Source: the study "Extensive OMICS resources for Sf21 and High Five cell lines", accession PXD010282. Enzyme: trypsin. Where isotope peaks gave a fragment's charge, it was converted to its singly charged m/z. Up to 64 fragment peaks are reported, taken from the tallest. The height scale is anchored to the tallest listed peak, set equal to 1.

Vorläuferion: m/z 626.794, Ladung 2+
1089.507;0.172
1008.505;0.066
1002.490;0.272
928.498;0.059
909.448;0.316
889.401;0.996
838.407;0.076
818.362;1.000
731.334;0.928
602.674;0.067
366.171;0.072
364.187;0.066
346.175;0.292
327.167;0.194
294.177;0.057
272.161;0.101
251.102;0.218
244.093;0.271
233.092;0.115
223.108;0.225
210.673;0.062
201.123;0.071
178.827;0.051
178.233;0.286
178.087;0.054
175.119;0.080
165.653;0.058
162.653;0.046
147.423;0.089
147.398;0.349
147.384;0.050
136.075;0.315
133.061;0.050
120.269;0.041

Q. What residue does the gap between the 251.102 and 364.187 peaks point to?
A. The gap comes to 113.085. The residue that fits is leucine or isoleucine (L/I), residue mass 113.084.

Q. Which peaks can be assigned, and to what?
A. imm. Y at 136.075, y1 at 175.119, int. SL at 201.123, a2 at 223.108, b2-18 at 233.092, int. EN at 244.093, b2 at 251.102, int. SLA at 272.161, b3-18 at 346.175, b3 at 364.187, y6^2 at 366.171, y6 at 731.334, y7 at 818.362, y8 at 889.401, y9 at 1002.490, y10 at 1089.507

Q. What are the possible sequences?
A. YSLASPENSER [0.99]

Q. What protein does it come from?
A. Uncharacterized protein LOC113496457 (LOC113496457, A0A7E5VT96, Trichoplusia ni), residues 91 to 101.

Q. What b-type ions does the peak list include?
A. b2 and b3.